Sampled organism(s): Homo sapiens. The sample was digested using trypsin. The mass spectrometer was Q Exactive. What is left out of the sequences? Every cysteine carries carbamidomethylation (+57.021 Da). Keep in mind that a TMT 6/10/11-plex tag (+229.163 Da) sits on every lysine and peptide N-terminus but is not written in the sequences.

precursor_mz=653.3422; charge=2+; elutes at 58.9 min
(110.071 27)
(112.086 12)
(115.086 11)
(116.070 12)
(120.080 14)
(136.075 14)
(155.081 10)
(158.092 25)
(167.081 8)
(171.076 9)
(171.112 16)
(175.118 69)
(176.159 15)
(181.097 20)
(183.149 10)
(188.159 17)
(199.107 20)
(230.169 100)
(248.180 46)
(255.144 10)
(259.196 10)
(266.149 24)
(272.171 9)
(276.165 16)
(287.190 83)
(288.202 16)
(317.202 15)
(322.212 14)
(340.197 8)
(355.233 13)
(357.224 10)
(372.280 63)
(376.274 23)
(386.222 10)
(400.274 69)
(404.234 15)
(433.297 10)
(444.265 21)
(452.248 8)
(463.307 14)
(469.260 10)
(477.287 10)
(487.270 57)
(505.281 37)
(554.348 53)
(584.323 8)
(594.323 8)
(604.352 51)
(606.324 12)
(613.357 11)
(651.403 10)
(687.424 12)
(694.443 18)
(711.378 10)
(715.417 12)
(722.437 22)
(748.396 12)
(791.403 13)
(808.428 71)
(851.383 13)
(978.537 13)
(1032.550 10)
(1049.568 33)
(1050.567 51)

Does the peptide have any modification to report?
Yes, list phosphorylation on S8.

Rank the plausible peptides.
GLPGPAES[+79.9663]LR 0.99

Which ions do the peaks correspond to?
175.118 [y1]; 288.202 [y2]; 287.190 [b1]; 400.274 [b2]; 554.348 [b4]; 651.403 [b5]; 722.437 [b6]; 158.092 [y1-NH3]; 357.224 [y3-H3PO4]; 711.378 [y7-H3PO4]; 808.428 [y8-H3PO4]; 259.196 [a1]; 372.280 [a2]; 694.443 [a6]; 604.352 [precursor-H3PO4 2+]; 112.086 [R-NH3 immonium]; 230.169 [intact tag]

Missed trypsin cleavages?
No site was missed.